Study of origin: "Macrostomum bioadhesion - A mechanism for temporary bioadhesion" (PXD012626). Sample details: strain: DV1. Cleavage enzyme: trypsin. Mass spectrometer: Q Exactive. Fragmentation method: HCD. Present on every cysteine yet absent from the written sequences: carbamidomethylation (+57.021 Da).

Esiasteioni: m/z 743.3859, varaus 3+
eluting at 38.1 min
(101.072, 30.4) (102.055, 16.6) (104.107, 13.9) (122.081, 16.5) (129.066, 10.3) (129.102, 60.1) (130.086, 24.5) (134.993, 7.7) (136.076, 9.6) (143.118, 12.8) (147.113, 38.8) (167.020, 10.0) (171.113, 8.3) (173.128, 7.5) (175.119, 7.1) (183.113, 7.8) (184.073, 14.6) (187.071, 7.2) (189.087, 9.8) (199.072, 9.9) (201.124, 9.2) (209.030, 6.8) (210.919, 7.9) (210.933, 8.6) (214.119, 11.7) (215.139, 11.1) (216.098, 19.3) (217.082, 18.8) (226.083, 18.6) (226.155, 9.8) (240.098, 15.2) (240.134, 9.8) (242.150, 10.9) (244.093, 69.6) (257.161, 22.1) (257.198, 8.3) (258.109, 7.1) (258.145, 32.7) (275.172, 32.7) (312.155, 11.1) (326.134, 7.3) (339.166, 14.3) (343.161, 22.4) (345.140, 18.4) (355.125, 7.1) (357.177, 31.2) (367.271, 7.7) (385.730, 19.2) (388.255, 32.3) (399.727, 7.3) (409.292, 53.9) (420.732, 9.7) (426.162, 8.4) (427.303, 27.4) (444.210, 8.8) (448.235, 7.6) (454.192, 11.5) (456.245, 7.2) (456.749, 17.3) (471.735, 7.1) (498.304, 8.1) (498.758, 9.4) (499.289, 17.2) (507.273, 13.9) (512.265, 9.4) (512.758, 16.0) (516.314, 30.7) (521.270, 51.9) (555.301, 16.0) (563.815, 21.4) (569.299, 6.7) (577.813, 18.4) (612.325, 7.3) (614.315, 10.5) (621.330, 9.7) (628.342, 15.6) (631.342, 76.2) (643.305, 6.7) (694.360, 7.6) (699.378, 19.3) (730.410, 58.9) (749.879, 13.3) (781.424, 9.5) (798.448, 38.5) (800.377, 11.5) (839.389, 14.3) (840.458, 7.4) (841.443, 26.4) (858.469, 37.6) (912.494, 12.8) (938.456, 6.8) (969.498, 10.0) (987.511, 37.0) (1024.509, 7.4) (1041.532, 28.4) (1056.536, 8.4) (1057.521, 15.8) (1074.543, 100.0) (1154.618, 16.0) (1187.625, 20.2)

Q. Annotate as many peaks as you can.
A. 147.113 -> y1, 275.172 -> y2, 388.255 -> y3, 516.314 -> y4, 631.342 -> y5, 730.410 -> y6, 858.469 -> y7, 987.511 -> y8, 1074.543 -> y9, 1187.625 -> y10, 257.198 -> b2, 129.102 -> b2^2, 257.161 -> b4^2, 628.342 -> b5, 699.378 -> b6, 798.448 -> b7, 399.727 -> b7^2, 912.494 -> b8, 456.749 -> b8^2, 1041.532 -> b9, 521.270 -> b9^2, 1154.618 -> b10, 577.813 -> b10^2, 621.330 -> b11^2, 749.879 -> b13^2, 130.086 -> y1-NH3, 258.145 -> y2-NH3, 498.304 -> y4-H2O, 499.289 -> y4-NH3, 614.315 -> y5-NH3, 840.458 -> y7-H2O, 841.443 -> y7-NH3, 420.732 -> y7-H2O^2, 969.498 -> y8-H2O, 1056.536 -> y9-H2O, 1057.521 -> y9-NH3, 781.424 -> b7-NH3, 448.235 -> b8-NH3^2, 1024.509 -> b9-NH3, 512.265 -> b9-H2O^2, 512.758 -> b9-NH3^2, 569.299 -> b10-NH3^2, 612.325 -> b11-H2O^2, 143.118 -> int AV-CO, 171.113 -> int AV, 173.128 -> int LS-CO, 183.113 -> int LS-H2O, 187.071 -> int DA, 189.087 -> int SE-CO, 199.072 -> int SE-H2O, 201.124 -> int LS, 214.119 -> int VN, 216.098 -> int QD-CO, 217.082 -> int SE, 240.098 -> int EQ-H2O, 242.150 -> int QL, 244.093 -> int QD, 258.109 -> int EQ, 339.166 -> int NEL-H2O, 343.161 -> int VNE, 345.140 -> int SEQ, 357.177 -> int NEL, 444.210 -> int NELS, 456.245 -> int VNEL, 101.072 -> imm(Q), 102.055 -> imm(E)

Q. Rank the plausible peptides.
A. KKQQDAVNELSEQVDQLQK - 90%

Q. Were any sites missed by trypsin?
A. No cut occurred after K1 and K2, so the count is 2.

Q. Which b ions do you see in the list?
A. b2, b4, b5, b6, b7, b8, b9, b10, b11 and b13.

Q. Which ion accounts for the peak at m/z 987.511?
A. The identity of the m/z 987.511 peak is y8: the last 8 residues (EQVDQLQK), charge 1+.

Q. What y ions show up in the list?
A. y1, y2, y3, y4, y5, y6, y7, y8, y9 and y10.